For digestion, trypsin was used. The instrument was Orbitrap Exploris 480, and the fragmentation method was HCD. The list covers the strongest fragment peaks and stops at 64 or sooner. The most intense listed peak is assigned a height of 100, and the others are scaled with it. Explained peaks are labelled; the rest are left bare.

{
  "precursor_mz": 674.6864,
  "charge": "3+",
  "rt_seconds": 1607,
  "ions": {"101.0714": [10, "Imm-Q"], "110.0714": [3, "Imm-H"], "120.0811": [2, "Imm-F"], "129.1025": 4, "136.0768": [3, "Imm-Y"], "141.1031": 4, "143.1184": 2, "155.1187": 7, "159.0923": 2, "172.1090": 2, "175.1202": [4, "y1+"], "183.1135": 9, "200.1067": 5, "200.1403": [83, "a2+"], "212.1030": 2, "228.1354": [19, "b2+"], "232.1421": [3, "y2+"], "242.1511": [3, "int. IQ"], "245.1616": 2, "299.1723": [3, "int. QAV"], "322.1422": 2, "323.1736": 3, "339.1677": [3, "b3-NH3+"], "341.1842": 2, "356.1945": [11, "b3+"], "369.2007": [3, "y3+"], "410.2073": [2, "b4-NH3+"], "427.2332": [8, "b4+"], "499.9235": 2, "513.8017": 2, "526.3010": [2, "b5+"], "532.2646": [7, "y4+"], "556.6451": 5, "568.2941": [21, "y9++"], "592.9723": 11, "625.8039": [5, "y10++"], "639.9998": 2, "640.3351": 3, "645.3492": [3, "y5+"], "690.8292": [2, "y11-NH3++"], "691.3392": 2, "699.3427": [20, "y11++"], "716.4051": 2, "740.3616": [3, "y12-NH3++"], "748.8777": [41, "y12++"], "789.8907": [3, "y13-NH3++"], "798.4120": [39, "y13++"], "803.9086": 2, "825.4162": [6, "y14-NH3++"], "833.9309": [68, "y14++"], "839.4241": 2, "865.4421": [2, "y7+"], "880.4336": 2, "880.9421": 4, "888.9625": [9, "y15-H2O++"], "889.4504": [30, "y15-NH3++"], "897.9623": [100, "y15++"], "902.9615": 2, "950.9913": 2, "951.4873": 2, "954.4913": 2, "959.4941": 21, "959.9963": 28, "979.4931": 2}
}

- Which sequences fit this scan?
  #1 NIQAVVFDRNGYIYHGR (prob. 0.99)

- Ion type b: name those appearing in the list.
  b2, b3, b4 and b5.